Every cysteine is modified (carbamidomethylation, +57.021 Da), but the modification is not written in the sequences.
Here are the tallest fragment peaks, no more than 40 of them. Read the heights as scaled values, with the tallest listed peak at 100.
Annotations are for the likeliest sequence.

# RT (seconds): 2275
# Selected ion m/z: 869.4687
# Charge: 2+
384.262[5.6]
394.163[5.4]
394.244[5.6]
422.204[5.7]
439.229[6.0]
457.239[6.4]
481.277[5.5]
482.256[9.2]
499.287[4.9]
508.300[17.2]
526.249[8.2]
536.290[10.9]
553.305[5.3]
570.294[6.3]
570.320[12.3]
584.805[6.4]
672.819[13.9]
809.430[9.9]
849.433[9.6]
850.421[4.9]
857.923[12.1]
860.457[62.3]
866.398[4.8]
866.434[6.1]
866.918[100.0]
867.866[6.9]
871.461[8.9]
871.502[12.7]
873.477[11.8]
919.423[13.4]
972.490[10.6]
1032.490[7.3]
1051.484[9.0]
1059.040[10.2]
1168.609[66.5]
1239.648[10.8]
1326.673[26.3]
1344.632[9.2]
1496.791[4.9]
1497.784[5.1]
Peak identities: 394.244 is b4-H2O, 481.277 is b5-H2O, 482.256 is b5-NH3, 499.287 is b5, 508.300 is y4, 536.290 is y9^2, 553.305 is b6-NH3, 570.320 is b6, 584.805 is y10^2, 809.430 is y7, 860.457 is p-H2O^2, 972.490 is y8, 1168.609 is y10, 1239.648 is y11, 1326.673 is y12, 1496.791 is y14, 1497.784 is y14 iso1
Top hit: QLGLSAPVYATEPVHR
Posterior probability: 99%
Mods: none
Chemical formula: C78H124N22O23
Precursor error: +1.1 ppm
Matched intensity: 49%
Precursor neutral mass: 1736.923 Da

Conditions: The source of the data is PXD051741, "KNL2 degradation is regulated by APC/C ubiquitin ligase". Biological source: Arabidopsis thaliana. GS-tagged KNL2 was affinity-purified on IgG magnetic beads from PSB-D cell extracts, separated by SDS-PAGE, and the gel lanes were sliced and digested in-gel with trypsin. Peptides were run on a C18 nanoLC coupled to a maXis plus UHR-QTOF with DDA and CID. Recorded for this sample: extract: IgG bead affinity purification, in-gel tryptic digest. The proteins were cleaved with trypsin. Instrument = maXis.